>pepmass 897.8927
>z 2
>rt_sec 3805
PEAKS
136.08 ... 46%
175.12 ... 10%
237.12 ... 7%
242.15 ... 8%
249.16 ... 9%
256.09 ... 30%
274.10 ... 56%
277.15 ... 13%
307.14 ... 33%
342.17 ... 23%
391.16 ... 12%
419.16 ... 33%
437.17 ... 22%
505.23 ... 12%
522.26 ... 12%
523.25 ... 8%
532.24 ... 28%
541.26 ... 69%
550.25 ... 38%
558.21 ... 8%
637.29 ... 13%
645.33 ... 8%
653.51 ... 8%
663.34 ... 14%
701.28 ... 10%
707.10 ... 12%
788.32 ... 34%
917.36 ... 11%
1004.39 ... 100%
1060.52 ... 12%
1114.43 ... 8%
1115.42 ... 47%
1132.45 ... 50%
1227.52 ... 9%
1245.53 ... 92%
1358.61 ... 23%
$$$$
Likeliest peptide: DGTYLLQSESC[+57.0215]PHC[+57.0215]K
Certainty: 0.99
Competing matches: -
Monoisotopic mass: 1793.7713 Da; Error: -0.2 ppm; Share of listed intensity explained: 87%; Cleavages seen: 10 of 14; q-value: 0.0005; Precursor neutral mass: 1793.771 Da; Residues the ladder does not order: D1-T3, P12-H13, C14-K15
Fragment annotation: 136.08 Imm-Y; 242.15 int(LQ); 249.16 int(YL-CO); 256.09 b3-H2O; 274.10 b3; 277.15 int(YL); 307.14 y2; 419.16 b4-H2O; 437.17 b4; 522.26 a5; 532.24 b5-H2O; 541.26 y4; 550.25 b5; 558.21 y9-NH3++; 645.33 b6-H2O; 663.34 b6; 701.28 y5; 788.32 y6; 917.36 y7; 1004.39 y8; 1114.43 y9-H2O; 1115.42 y9-NH3; 1132.45 y9; 1227.52 y10-H2O; 1245.53 y10; 1358.61 y11

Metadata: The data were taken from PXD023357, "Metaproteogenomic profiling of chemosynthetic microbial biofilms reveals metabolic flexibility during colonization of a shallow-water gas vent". Cleaved with trypsin.